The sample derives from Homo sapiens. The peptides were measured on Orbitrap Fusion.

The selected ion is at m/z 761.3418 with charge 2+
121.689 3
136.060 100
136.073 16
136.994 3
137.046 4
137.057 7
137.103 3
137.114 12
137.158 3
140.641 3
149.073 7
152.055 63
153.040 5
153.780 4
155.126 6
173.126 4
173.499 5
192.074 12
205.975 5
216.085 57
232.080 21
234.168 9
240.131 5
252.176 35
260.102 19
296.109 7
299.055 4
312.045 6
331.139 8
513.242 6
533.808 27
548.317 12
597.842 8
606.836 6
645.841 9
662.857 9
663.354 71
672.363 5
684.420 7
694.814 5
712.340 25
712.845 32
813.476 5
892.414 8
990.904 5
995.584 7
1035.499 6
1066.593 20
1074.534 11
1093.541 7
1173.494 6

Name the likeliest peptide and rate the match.
MQAS[Phospho]IEK[Label:13C(6)15N(2)]GGS[Phospho]LPK[Label:13C(6)15N(2)] (confidence 99%)

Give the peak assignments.
252.176 y2
712.845 parent-H3PO4++ M+1
712.340 parent-H3PO4++
260.102 b2
137.114 y1-H2O
548.317 y6-H3PO4
234.168 y2-H2O
892.414 b9-H3PO4
331.139 b3
684.420 y7-H3PO4
1093.541 y10-H3PO4
155.126 y1
513.242 b5-H3PO4
1173.494 y10-H2O
813.476 y8-H3PO4

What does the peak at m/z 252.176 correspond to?
m/z 252.176 represents y2, namely the last 2 residues (PK), charge 1+.

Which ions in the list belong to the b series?
b2 and b3.